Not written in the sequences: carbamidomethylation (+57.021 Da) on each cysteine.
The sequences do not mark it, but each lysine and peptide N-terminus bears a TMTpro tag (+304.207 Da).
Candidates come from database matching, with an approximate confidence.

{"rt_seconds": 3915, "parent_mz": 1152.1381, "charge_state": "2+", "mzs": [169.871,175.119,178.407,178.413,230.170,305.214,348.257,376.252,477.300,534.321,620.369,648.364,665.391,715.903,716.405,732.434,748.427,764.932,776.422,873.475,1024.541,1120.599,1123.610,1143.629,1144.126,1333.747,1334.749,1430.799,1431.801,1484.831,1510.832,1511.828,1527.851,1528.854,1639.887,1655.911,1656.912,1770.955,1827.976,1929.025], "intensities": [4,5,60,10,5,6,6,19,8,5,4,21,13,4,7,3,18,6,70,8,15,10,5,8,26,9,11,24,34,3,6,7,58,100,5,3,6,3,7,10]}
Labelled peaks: 175.12 y1, 305.21 tag ion, 348.26 a1, 376.25 b1, 477.30 b2, 534.32 b3, 620.37 a4, 648.36 b4, 715.90 y13^2, 716.41 y13^2 isotope, 748.43 a5, 776.42 b5, 873.48 b6, 1024.54 y9, 1123.61 y10, 1143.63 prec-NH3^2, 1333.75 y12, 1334.75 y12 isotope, 1430.80 y13, 1431.80 y13 isotope, 1510.83 y14-NH3, 1511.83 y14-NH3 isotope, 1527.85 y14, 1528.85 y14 isotope, 1655.91 y15, 1656.91 y15 isotope, 1929.03 b16
Likeliest peptide: ATGNQPPPLVGTYNTLLSR
Match probability: 0.99
Also possible: n/a
Calculated monoisotopic mass: 2302.2606 Da
Matched intensity: 75%
Cleavages seen: 11 of 18
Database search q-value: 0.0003
From protein: Discoidin, CUB and LCCL domain-containing protein 2 (DCBLD2, Q96PD2)
Protein positions: 703-721
Order not fixed by the main ion series: P8-L9, G11-L16, L17-S18

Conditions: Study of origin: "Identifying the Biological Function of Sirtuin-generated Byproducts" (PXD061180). Sampled organism(s): Homo sapiens. Experimental condition: strain: HCT116; material: cell lysate; extract: soluble fraction after 48-58 °C heat gradient; multiplexed treatments: water control, O-acetyl-ADP-ribose, ADP-ribose, nicotinamide, NAD, AMP (1 mM each). The digest was prepared with trypsin. MS2 spectra: HCD, acquired on Orbitrap Fusion Lumos.